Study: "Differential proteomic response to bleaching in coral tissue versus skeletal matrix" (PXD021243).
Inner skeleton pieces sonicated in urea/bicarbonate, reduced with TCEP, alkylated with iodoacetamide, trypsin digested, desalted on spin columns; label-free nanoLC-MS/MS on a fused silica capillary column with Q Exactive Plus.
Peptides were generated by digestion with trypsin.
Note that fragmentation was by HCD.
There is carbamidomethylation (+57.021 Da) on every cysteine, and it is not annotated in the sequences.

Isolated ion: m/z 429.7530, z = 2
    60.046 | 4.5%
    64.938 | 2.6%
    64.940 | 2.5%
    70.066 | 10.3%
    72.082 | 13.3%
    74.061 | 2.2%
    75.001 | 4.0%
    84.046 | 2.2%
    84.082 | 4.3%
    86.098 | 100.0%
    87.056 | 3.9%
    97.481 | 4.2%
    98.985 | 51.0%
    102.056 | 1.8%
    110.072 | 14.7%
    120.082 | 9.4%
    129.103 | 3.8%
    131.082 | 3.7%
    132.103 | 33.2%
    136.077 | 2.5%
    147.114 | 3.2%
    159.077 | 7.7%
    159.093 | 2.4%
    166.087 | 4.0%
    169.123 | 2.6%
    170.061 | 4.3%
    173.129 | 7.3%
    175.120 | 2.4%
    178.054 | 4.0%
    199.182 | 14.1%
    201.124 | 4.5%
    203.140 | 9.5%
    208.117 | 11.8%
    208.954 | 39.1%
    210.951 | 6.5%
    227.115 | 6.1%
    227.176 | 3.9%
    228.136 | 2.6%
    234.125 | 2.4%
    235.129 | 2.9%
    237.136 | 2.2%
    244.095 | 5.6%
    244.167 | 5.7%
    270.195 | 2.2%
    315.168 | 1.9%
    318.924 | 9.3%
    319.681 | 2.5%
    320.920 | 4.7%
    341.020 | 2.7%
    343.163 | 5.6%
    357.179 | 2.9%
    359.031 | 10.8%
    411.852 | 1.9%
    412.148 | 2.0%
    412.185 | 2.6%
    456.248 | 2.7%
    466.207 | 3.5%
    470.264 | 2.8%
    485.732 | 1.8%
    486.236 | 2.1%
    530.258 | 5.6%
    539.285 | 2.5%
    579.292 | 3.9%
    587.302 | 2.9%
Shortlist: unknown